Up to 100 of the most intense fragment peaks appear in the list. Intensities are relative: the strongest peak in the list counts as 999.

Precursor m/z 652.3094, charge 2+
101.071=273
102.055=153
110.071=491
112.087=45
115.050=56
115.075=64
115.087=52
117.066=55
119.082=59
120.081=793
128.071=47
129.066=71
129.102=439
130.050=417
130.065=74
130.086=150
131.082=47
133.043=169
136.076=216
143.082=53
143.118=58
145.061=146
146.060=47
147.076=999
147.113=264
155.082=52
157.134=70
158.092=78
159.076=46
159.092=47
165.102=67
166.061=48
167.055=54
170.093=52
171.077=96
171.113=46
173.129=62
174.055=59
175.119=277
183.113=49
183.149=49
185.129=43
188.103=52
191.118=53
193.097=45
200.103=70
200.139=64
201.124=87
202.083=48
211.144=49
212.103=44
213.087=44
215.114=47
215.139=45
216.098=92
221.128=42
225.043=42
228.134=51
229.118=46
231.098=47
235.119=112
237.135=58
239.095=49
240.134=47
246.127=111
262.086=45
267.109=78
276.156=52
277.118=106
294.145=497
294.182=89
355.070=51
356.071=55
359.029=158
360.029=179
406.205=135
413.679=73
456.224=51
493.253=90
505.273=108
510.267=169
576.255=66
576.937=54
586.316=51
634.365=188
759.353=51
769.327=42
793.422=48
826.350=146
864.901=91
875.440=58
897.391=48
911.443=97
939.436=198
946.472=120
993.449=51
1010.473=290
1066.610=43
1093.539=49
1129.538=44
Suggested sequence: LNHQM(ox)EGLAFQ
Estimated confidence: 80%
Other candidates: LNH(ox)QMEGLAFQ 20%
Positional isomers that this scan does not fully resolve.
From protein: Apolipoprotein A-IV (Apoa4, P06728)
Position in protein: 234-244
Protein's organism: Mus musculus
Assigned peaks (top candidate): 147.08 is y1 | 120.08 is immonium F | 294.15 is y2 | 110.07 is immonium H | 130.05 is y1-NH3 | 1010.47 is b9 | 101.07 is immonium Q | 939.44 is b8 | 102.06 is immonium E | 826.35 is b7 | 946.47 is b9-CH4SO | 277.12 is y2-NH3 | 911.44 is a8 | 493.25 is b4 | 413.68 is b7^2 | 129.07 is y1-H2O | 200.14 is a2 | 875.44 is b8-CH4SO | 228.13 is b2 | 993.45 is b9-NH3 | 1093.54 is b10-CH4SO | 769.33 is b6

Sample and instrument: Sampled organism(s): Mus musculus. Recorded for this sample: material: blood plasma. The digest was prepared with trypsin. Spectra were acquired by HCD fragmentation.